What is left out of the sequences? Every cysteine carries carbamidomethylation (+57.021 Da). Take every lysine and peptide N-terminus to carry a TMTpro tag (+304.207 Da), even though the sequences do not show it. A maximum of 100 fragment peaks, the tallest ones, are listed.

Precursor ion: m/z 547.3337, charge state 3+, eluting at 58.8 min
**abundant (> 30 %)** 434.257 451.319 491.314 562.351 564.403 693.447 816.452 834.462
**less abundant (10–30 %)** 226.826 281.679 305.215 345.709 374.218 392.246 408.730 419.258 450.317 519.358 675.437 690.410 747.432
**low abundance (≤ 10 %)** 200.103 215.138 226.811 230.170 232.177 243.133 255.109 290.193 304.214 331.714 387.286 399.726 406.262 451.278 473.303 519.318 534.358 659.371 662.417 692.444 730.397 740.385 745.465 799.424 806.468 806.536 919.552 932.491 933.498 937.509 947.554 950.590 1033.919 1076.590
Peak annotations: y1 +K 451.319 | y2 +I 564.403 | y3 +E 693.447 | y4 +I 806.536 | y6 +GS 950.590 | b1 +S 392.246 | b2 +V 491.314 | b3 +A 562.351 | b4 +Q 690.410 | b5 +G 747.432 | b6 +S 834.462 | b7 +I 947.554 | b8 +E 1076.590 | y3-H2O 675.437 | b2-H2O 473.303 | b6-H2O 816.452 | a3 534.358 | a4 662.417 | a6 806.468 | a7 919.552 | int(AQ) 200.103 | int(IE-CO) 215.138 | int(IE) 243.133 | whole tag 305.215
Proposed sequence: SVAQGSIEIK, 99%
Theoretical neutral mass: 1638.9802 Da
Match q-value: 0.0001
Species: Bdellovibrio bacteriovorus
Observed mass: 1638.979 Da
Order not shown by the fragments: none

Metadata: Sample organism: Bdellovibrio bacteriovorus HD100. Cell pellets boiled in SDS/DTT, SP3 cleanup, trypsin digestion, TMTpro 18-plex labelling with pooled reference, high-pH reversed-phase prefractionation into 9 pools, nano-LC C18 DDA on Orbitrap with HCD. Sample conditions: strain: HD100 and K-12 MG1655; material: cell pellet; genotype: wild type; medium: Ca/HEPES buffer. The enzyme used for digestion was trypsin. The measurements were made on Orbitrap Fusion Lumos.